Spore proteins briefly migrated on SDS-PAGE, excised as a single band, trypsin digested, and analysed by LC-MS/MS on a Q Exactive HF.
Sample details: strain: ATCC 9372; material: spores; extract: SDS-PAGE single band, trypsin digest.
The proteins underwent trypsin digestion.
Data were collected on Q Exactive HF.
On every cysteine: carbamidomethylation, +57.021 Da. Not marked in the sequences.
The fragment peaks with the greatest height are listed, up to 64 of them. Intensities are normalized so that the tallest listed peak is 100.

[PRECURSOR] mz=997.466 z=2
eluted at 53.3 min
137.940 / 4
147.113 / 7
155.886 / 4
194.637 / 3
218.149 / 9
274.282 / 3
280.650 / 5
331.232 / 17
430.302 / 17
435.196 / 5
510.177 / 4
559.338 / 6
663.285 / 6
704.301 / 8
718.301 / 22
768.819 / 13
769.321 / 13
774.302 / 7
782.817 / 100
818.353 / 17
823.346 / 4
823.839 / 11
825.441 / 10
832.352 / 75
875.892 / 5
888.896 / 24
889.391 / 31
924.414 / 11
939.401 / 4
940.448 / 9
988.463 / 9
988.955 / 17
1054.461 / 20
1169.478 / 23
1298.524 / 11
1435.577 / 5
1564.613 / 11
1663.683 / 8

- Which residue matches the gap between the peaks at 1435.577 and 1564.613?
  The residue mass of glutamate (E) is 129.043, which matches the gap of 129.036.

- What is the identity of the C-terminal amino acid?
  Residue: lysine (K).

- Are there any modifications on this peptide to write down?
  No reportable modification.

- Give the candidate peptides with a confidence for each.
  YRDNNYLDDEHEVIAK (very strong, 99%)

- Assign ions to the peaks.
  782.817: b12(2+) | 832.352: b13(2+) | 889.391: b14(2+) 13C | 888.896: b14(2+) | 1169.478: b9 | 718.301: b11(2+) | 1054.461: b8 | 331.232: y3 | 430.302: y4 | 988.955: precursor-NH3(2+) | 1298.524: b10 | 1564.613: b12 | 924.414: b15(2+) | 823.839: b13-NH3(2+) | 825.441: y7 | 988.463: precursor-H2O(2+) | 218.149: y2 | 1663.683: b13 | 147.113: y1 | 774.302: b12-NH3(2+) | 663.285: b5 | 559.338: y5 | 1435.577: b11 | 435.196: b3 | 823.346: b13-H2O(2+)

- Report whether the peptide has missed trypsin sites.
  Cleavage did not occur after R2; the total is 1.

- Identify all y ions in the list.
  y1, y2, y3, y4, y5 and y7.

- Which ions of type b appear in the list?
  b3, b5, b8, b9, b10, b11, b12, b13, b14 and b15.

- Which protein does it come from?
  Spore coat protein E (BATR1942_06320, A0ABM5LWF3), residues 91 to 106.